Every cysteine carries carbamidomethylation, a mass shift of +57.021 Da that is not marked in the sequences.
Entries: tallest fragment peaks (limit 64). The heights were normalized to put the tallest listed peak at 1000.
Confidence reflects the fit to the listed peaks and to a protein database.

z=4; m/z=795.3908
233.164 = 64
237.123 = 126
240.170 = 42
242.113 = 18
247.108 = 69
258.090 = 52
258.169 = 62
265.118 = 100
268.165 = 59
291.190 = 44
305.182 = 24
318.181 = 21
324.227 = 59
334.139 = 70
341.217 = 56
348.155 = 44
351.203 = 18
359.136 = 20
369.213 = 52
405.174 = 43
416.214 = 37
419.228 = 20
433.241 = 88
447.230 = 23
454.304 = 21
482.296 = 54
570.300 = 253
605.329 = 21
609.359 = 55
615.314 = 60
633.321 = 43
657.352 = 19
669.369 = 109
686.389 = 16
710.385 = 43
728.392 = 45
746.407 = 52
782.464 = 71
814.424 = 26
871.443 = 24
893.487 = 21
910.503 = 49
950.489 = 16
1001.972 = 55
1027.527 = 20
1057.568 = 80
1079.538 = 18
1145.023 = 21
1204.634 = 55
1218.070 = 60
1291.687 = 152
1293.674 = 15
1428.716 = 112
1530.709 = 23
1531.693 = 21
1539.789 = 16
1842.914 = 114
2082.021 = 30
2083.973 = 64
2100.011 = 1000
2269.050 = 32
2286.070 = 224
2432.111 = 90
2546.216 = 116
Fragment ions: y(18) 2100.01, y(5) 570.30, y(20) 2286.07, y(11) 1291.69, a(2) 237.12, y(22) 2546.22, y(16) 1842.91, y(12) 1428.72, y(6) 669.37, b(2) 265.12, y(4) 433.24, y(9) 1057.57, y(7) 782.46, FGE internal 334.14, b(2)-18 247.11, b(6)-18 615.31, GPI internal 268.17, PIL internal 324.23, QLV internal 341.22, y(17)^2 1001.97, y(10) 1204.63, PC internal 258.09, b(7) 746.41, TGPI internal 369.21, y(8) 910.50, b(7)-18 728.39, b(3)-18 348.16, b(6) 633.32, b(4)-18 405.17, y(4)-17 416.21, b(20) 2269.05, y(18)-18 2082.02, y(14)^2 814.42, y(15)^2 871.44, y(3) 305.18, b(8) 893.49, a(6) 605.33, LFG internal 318.18, PCT internal 359.14, b(10) 1079.54, y(13)-17 1539.79, b(9) 950.49
What it could be:
1. YTTGPILFGEPCTNAQHSFFQLVHQGTK, probability 0.99
PTMs: only the fixed ones | Molecular formula: C144H212N38O42S | Precursor mass error: -0.0 ppm | Explained intensity: 82% | Cleavages seen: 20 of 27 | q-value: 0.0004 | Neutral mass: 3177.534 Da

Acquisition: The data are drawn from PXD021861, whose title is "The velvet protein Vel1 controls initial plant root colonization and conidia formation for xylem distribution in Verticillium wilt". Material from Verticillium dahliae JR2 was analysed. Recorded for this sample: strain: JR2; material: mycelium; medium: potato dextrose medium; time: 72 h growth; extract: GFP-Trap affinity pull-down. Digestion enzyme: trypsin. Which instrument? Q Exactive HF. Peaks come from MaxQuant's processed lists, in which most multiply charged fragments are given as 1+.